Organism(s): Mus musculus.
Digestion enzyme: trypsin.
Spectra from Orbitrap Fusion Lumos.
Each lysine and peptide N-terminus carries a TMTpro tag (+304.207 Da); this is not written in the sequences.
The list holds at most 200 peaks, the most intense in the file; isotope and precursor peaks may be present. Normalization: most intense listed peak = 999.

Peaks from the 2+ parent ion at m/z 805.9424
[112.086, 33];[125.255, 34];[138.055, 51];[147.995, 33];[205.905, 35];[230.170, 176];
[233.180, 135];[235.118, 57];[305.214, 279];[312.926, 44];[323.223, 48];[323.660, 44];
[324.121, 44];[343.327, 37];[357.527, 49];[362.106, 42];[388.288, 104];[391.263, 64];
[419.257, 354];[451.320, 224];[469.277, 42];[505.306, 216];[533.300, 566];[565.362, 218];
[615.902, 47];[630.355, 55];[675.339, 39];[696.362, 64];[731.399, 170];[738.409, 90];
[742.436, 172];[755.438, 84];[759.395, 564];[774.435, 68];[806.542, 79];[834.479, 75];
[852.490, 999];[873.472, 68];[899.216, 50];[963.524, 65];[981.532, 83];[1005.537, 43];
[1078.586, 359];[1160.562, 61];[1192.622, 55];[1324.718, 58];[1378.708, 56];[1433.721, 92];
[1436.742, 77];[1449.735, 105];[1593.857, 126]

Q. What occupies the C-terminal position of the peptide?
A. Lysine (K)

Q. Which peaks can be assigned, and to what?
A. 305.214 is cleaved tag, 391.263 is a1, 419.257 is b1, 451.320 is y1, 505.306 is a2, 533.300 is b2, 565.362 is y2, 630.355 is b3, 731.399 is a4, 738.409 is y3-NH3, 755.438 is y3, 759.395 is b4, 834.479 is y4-H2O, 852.490 is y4, 963.524 is y5-H2O, 981.532 is y5, 1078.586 is y6, 1160.562 is b7, 1192.622 is y7

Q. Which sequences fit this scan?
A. NNPEPW(+3.99)NK
Estimated confidence: fairly confident
Could also be: none found

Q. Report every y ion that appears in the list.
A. y1, y2, y3, y4, y5, y6 and y7.

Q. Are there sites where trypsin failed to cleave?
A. No missed sites.

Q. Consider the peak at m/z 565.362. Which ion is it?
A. That peak, m/z 565.362, is y2: the last 2 residues (NK), charge 1+.